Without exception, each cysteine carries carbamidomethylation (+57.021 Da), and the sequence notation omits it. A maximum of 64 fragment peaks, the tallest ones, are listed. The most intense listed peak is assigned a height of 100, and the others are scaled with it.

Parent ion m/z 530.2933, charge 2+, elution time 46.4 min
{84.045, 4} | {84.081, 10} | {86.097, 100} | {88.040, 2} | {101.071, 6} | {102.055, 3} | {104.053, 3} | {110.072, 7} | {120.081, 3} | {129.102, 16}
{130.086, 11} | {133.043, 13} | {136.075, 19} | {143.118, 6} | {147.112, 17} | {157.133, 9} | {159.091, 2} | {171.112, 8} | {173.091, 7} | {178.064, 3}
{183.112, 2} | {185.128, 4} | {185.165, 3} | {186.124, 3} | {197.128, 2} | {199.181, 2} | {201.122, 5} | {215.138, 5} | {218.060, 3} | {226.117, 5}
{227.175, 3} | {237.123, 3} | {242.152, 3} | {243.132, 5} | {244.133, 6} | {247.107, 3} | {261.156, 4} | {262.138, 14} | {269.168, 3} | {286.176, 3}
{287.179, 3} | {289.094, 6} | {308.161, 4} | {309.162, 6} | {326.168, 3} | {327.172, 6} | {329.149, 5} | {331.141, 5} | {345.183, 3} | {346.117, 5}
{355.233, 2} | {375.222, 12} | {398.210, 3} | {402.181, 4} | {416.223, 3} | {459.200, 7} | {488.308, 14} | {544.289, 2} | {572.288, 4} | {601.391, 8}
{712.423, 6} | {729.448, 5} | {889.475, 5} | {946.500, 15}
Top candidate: LGCQILLDK (probable)
Theoretical neutral mass: 1058.5794 Da
Mass error: -6.9 ppm
Share of listed intensity explained: 68%
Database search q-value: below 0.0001
Fragment matches: 84.045 immonium Q-NH3 | 84.081 immonium K-NH3 | 86.097 immonium L/I | 88.040 immonium D | 101.071 immonium Q | 129.102 y1-H2O | 130.086 y1-NH3 | 133.043 immonium C(cam) | 143.118 a2 | 147.112 y1 | 171.112 b2 | 199.181 internal-IL-CO | 218.060 internal-GC | 227.175 internal-IL | 262.138 y2 | 289.094 internal-CQ | 331.141 b3 | 346.117 internal-GCQ | 355.233 internal-QIL | 375.222 y3 | 402.181 internal-CQI | 459.200 b4 | 488.308 y4 | 544.289 a5 | 572.288 b5 | 601.391 y5 | 712.423 y6-NH3 | 729.448 y6 | 889.475 y7 | 946.500 y8

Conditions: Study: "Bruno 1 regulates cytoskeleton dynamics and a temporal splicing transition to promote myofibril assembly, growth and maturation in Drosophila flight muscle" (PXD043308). Material from Drosophila melanogaster was analysed. The sample: material: flight muscle. Digestion of the proteins employed trypsin. Setup: Q Exactive HF, HCD.